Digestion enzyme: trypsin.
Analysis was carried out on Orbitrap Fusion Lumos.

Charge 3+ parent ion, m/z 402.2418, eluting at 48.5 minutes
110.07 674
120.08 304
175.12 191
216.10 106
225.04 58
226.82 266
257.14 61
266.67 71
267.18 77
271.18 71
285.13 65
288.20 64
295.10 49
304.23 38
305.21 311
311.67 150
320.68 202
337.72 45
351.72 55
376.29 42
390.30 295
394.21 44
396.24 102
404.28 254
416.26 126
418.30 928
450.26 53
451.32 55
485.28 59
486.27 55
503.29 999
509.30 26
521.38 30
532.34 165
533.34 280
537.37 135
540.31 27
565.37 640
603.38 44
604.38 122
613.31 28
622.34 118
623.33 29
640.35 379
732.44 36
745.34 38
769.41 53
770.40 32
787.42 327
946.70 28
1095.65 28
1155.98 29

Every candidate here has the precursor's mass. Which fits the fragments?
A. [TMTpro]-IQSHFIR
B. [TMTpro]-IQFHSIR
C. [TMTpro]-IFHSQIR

Option: C; peptide: [TMTpro]-IFHSQIR.

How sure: very strong
Marked peaks:
110.07: Imm-H
120.08: Imm-F
175.12: y1
216.10: internal SQ
257.14: internal FH-CO
271.18: y2-NH3
285.13: internal FH
288.20: y2
305.21: tag ion
311.67: y5-H2O^2+
320.68: y5^2+
351.72: b3^2+
390.30: a1
394.21: y6^2+
396.24: parent-H2O^3+
416.26: y3
418.30: b1
450.26: b5-H2O^2+
485.28: y4-H2O
486.27: y4-NH3
503.29: y4
537.37: a2
565.37: b2
622.34: y5-H2O
623.33: y5-NH3
640.35: y5
769.41: y6-H2O
787.42: y6